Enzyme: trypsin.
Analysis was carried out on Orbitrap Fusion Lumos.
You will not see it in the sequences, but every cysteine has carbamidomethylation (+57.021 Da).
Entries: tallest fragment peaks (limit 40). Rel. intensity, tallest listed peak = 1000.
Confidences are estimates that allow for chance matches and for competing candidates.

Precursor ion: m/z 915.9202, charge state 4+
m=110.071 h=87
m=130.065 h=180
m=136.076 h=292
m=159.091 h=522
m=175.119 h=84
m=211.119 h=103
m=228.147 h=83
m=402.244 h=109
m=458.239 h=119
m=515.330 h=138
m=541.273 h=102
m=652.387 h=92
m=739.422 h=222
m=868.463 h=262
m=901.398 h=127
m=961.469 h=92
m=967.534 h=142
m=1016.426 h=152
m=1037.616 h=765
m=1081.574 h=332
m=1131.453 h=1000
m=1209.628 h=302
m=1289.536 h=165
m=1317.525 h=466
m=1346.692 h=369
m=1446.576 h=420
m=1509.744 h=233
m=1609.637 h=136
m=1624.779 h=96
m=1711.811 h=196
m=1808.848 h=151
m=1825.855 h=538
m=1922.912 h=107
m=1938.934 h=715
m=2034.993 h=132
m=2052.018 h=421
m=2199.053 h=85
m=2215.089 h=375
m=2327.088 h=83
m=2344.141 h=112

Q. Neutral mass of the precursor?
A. First m/z − 1.00728, then × 4: 3659.652 Da.

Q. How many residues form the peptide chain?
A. Peptide length = 31 residues.

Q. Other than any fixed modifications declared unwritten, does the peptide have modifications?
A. No, there is none to report.

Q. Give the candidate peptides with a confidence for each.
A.
  ARPSETGSDDDWEYLLNSDYHQNVESHLLNR [99%]

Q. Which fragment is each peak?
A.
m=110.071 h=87 Imm-H
m=130.065 h=180 ?
m=136.076 h=292 Imm-Y
m=159.091 h=522 Imm-W
m=175.119 h=84 y1
m=211.119 h=103 b2-17
m=228.147 h=83 b2
m=402.244 h=109 y3
m=458.239 h=119 ?
m=515.330 h=138 y4
m=541.273 h=102 b5
m=652.387 h=92 y5
m=739.422 h=222 y6
m=868.463 h=262 y7
m=901.398 h=127 b9
m=961.469 h=92 y16-17^2
m=967.534 h=142 y8
m=1016.426 h=152 b10
m=1037.616 h=765 ?
m=1081.574 h=332 y9
m=1131.453 h=1000 b11
m=1209.628 h=302 y10
m=1289.536 h=165 a12
m=1317.525 h=466 b12
m=1346.692 h=369 y11
m=1446.576 h=420 b13
m=1509.744 h=233 y12
m=1609.637 h=136 b14
m=1624.779 h=96 y13
m=1711.811 h=196 y14
m=1808.848 h=151 y15-17
m=1825.855 h=538 y15
m=1922.912 h=107 ?
m=1938.934 h=715 y16
m=2034.993 h=132 y17-17
m=2052.018 h=421 y17
m=2199.053 h=85 ?
m=2215.089 h=375 y18
m=2327.088 h=83 y19-17
m=2344.141 h=112 y19

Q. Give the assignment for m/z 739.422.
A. The peak at m/z 739.422 is assigned to y6, which represents the last 6 residues (SHLLNR), charge 1+.

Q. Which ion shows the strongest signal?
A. m/z 1131.453 is identified as b11, representing the first 11 residues (ARPSETGSDDD), charge 1+.

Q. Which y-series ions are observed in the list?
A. y1, y3, y4, y5, y6, y7, y8, y9, y10, y11, y12, y13, y14, y15, y16, y17, y18 and y19.